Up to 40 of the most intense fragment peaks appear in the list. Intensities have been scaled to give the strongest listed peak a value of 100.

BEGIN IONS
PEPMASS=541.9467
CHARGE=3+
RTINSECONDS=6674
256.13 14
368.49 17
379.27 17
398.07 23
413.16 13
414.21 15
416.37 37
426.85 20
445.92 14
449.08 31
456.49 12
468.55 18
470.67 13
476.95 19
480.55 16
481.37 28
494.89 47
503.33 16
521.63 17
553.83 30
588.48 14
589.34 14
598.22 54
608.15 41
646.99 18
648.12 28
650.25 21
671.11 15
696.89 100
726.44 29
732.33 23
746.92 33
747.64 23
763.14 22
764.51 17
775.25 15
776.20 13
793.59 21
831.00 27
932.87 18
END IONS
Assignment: MTVVQAYVGDIHYK - high
Modified residues: none; Formula: C74H114N18O21S; Precursor error: +3.4 ppm; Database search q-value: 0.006; Species: Bos taurus; Residues whose order the peaks leave open: T2-V3, V4-Y7, G9-I11, H12-K14
Identified fragments: 732.33 y(6); 416.37 y(7)++; 646.99 y(11)++; 746.92 y(13)++; 589.34 b(11)++; 413.16 b(4)-H2O

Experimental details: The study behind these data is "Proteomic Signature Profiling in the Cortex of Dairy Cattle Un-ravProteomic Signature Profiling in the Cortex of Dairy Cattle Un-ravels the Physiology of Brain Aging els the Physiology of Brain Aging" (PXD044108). The sample derives from Bos taurus. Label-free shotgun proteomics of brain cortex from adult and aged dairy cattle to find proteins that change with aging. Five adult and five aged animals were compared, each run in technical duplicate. Experimental condition: material: brain cortex; health: healthy; treatment: adult (7-12 years). Peptides were generated by digestion with trypsin. The instrument in this experiment was LTQ Orbitrap; ions were fragmented by CID. Fragment m/z values are accurate only to about 0.5.